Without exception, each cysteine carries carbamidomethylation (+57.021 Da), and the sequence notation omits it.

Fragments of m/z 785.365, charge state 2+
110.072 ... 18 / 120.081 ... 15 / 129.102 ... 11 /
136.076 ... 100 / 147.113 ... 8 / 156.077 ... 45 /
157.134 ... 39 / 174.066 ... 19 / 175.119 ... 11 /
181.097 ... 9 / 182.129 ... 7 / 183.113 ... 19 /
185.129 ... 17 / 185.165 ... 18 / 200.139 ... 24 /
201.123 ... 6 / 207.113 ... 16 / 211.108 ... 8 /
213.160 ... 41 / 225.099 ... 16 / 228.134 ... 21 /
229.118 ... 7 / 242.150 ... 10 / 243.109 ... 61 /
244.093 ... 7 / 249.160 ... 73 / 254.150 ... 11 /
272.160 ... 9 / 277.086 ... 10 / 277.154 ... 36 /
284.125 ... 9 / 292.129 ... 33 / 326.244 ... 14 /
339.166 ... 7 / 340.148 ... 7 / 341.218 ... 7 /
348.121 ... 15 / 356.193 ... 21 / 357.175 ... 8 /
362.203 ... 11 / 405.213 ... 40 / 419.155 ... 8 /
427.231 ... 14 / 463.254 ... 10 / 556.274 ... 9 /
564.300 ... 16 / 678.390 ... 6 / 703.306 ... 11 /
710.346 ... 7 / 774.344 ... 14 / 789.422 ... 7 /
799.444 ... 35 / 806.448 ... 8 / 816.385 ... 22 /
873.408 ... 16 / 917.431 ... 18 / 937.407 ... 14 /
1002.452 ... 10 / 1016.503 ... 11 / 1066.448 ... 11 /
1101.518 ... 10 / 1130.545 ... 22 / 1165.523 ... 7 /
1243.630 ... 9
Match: LYQVEYAM(+15.99)EAISH
Certainty: 99%
Close rivals: none
Elemental formula: C70H104N16O23S | Calculated mass: 1568.7181 Da | Explained intensity: 66% | Observed mass: 1568.715 Da | Stretches of unproven order: L1-Y2
Annotation: 156.08 = y1; 243.11 = y2; 356.19 = y3; 427.23 = y4; 556.27 = y5; 703.31 = y6; 774.34 = y7; 937.41 = y8; 1066.45 = y9; 1165.52 = y10; 277.15 = b2; 405.21 = b3; 225.10 = y2-H2O; 710.35 = y7-CH4SO; 873.41 = y8-CH4SO; 1002.45 = y9-CH4SO; 1101.52 = y10-CH4SO; 249.16 = a2; 157.13 = internal AI-CO; 183.11 = internal IS-H2O; 185.13 = internal AI; 200.14 = internal QV-CO; 201.12 = internal IS; 211.11 = internal VE-H2O; 228.13 = internal QV; 229.12 = internal VE; 254.15 = internal AIS-H2O; 272.16 = internal AIS; 277.09 = internal M(+15.99)E; 292.13 = internal YQ; 339.17 = internal QVE-H2O; 348.12 = internal AM(+15.99)E; 357.18 = internal QVE; 110.07 = immonium H; 136.08 = immonium Y

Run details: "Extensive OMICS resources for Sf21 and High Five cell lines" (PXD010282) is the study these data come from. Species in the dataset: Spodoptera frugiperda and Trichoplusia ni. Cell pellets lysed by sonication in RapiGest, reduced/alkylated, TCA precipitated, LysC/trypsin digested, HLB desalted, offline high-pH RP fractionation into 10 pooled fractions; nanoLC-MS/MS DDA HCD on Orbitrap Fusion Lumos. Digestion: trypsin. Fragment peaks have been charge-reduced to 1+ wherever their charge could be determined.